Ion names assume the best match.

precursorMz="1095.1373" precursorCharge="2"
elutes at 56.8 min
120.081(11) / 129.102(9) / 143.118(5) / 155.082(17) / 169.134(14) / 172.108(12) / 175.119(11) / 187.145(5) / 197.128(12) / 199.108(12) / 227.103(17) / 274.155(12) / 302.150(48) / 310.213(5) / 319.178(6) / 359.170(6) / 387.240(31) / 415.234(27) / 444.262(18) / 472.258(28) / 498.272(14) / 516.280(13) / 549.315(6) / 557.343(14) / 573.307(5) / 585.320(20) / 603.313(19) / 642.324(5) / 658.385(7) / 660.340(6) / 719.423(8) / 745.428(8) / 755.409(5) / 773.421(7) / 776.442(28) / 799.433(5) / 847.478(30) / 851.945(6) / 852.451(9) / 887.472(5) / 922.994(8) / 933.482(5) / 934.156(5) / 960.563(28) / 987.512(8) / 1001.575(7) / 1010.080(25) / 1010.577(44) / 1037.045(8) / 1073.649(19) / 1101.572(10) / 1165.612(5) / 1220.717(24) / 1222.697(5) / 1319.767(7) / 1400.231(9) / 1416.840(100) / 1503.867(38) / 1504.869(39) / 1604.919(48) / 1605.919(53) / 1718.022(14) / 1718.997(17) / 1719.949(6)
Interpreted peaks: y(1) 175.119, y(4) 549.315, y(6) 719.423, y(7) 776.442, y(8) 847.478, y(9) 960.563, y(10) 1073.649, y(11) 1220.717, y(13) 1416.840, y(14) 1503.867, y(15) 1604.919, y(19)(2+) 1010.080, b(5) 472.258, b(8) 773.421, b(8)-H2O 755.409, a(2) 143.118, a(5) 444.262, a(8) 745.428, internal-PG 155.082, internal-PV-CO 169.134, internal-PV 197.128, internal-PGF 302.150, internal-LPGF 415.234, internal-PGFIT 516.280, internal-PGFITS 603.313, imm F 120.081, y(19)(2+)+i 1010.577, y(14)+i 1504.869, y(15)+i 1605.919
Putative peptide: GLPGFITSPVFLLAGGLFQVR
Assignment confidence: probable
Modified residues: none
Chemical formula: C106H165N25O25
Theoretical neutral mass: 2188.2408 Da
Precursor mass error: +8.8 ppm
Protein: Uncharacterized protein (Amuc_1828, B2UN35)
Location: 1001-1021

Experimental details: The sample derives from Akkermansia muciniphila ATCC BAA-835. Sample conditions: strain: MucT (ATCC BAA-835); material: cells; medium: basal medium; treatment: vehicle control; time: 21 h. Protein cleavage by trypsin. Run on Orbitrap Exploris 480, fragmented with HCD.